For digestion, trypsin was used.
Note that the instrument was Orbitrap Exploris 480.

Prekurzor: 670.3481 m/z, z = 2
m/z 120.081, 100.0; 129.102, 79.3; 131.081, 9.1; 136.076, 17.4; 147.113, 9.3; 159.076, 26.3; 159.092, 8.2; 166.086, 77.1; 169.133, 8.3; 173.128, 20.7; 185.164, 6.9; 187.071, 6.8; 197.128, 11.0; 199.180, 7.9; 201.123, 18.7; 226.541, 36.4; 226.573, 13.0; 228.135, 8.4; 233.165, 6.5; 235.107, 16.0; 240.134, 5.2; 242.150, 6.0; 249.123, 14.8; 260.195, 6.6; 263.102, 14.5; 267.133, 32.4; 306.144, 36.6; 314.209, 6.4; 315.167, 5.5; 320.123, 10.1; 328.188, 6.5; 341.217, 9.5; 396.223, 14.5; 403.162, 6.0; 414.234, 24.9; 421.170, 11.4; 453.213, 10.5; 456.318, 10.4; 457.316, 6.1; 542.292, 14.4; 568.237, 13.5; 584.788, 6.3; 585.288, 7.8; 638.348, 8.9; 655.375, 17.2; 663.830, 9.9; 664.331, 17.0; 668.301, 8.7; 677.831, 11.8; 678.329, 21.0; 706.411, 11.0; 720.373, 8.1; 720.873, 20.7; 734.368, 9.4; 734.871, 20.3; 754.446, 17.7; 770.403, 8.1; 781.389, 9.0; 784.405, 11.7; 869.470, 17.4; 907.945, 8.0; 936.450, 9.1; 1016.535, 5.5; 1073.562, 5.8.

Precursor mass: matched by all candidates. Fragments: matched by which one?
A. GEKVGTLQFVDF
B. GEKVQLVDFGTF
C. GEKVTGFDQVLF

B: GEKVQLVDFGTF.

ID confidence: 0.99
Peak identities:
m/z 166.09: y1 +F
m/z 267.13: y2 +T
m/z 187.07: b2 +GE
m/z 315.17: b3 +K
m/z 414.23: b4 +V
m/z 542.29: b5 +Q
m/z 655.38: b6 +L
m/z 328.19: b6++
m/z 754.45: b7 +V
m/z 869.47: b8 +D
m/z 1016.54: b9 +F
m/z 1073.56: b10 +G
m/z 249.12: y2-H2O
m/z 306.14: y3-H2O
m/z 453.21: y4-H2O
m/z 568.24: y5-H2O
m/z 396.22: b4-H2O
m/z 638.35: b6-NH3
m/z 159.08: a2
m/z 228.14: internal VQ
m/z 235.11: internal DF-CO
m/z 242.15: internal QL
m/z 263.10: internal DF
m/z 320.12: internal DFG
m/z 341.22: internal VQL
m/z 421.17: internal DFGT
m/z 120.08: imm(F)